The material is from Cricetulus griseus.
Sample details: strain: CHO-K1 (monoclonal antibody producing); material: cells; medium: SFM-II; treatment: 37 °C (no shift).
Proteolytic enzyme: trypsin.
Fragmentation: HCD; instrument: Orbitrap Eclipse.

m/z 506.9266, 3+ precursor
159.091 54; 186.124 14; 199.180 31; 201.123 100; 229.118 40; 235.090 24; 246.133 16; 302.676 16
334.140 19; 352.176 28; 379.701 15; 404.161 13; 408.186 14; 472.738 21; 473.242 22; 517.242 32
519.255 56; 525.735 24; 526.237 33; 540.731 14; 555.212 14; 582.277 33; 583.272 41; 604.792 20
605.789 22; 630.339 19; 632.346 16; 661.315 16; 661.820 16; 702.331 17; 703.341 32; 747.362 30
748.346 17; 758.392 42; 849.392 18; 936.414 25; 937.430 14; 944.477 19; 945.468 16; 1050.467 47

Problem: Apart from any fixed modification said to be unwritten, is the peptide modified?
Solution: Negative.

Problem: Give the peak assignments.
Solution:
mz,ion
235.090,y2+ +TD
404.161,b3+ +HHE
517.242,b4+ +I
630.339,b5+ +L
758.392,b6+ +Q
379.701,b6++
944.477,b7+ +W
472.738,b7++
159.091,W immonium
473.242,b7++ 13C

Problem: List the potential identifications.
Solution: HHEILQWVLQTD
How sure: 99%